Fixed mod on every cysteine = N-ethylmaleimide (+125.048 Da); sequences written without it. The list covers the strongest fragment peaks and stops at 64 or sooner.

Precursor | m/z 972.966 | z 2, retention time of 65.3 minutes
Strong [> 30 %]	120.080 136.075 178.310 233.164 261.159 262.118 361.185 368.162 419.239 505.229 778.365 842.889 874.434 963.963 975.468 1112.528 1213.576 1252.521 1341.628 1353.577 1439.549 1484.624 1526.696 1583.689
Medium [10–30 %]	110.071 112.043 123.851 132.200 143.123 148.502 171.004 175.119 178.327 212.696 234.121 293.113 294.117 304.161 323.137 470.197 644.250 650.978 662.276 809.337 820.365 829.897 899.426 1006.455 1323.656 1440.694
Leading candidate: FLEDVQTHTQCVPFR
Chance of being right: 99%
Modified residues: only the fixed ones
Formula: C87H129N23O26S
Cleavages seen: 11 of 14
Neutral mass: 1943.917 Da
Residues the ladder does not order: Q10-V12, P13-F14
Fragment assignments: 110.071: imm(H) | 120.080: imm(F) | 175.119: y_1 | 233.164: a_2 | 261.159: b_2 | 419.239: y_3 | 505.229: b_4 | 778.365: y_12 2+ | 842.889: y_13 2+ | 874.434: y_6 | 899.426: y_14 2+ | 963.963: prec-H2O 2+ | 975.468: y_7 | 1112.528: y_8 | 1213.576: y_9 | 1341.628: y_10 | 1440.694: y_11 | 1526.696: b_12

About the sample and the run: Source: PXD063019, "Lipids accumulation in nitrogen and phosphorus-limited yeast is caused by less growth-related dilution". The study's record names Yarrowia lipolytica and Rhodotorula toruloides. Experimental condition: strain: IFO0880; material: cells; method: label-free data-dependent acquisition, Orbitrap Fusion Lumos. Proteins were digested with trypsin. Fragmented using HCD.